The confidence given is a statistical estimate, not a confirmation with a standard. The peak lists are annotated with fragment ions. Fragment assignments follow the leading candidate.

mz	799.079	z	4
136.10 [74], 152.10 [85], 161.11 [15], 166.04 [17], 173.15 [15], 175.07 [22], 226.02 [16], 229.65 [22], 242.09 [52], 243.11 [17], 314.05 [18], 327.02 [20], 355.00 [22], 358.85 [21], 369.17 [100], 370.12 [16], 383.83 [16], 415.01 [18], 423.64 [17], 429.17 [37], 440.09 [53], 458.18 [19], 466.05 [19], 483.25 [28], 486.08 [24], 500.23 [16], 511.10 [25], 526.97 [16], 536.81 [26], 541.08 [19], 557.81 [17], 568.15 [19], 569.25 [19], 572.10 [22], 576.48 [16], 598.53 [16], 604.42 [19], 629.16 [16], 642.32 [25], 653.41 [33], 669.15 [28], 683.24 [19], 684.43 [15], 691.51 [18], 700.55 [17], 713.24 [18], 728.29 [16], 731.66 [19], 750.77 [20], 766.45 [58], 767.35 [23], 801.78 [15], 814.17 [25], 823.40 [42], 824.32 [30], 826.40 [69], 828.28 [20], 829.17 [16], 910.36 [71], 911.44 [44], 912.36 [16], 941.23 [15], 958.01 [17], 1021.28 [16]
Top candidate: unidentified

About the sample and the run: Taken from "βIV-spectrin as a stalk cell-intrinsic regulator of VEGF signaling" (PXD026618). Species of origin: Mus musculus. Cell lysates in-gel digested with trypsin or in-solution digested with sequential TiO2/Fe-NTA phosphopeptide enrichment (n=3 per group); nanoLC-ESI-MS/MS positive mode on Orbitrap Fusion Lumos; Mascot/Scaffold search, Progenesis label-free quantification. The sample: material: endothelial cells; extract: phosphopeptide enrichment, TiO2. MS instrument: Orbitrap Fusion Lumos. Fragment masses are of low resolution, good to about 0.5 m/z.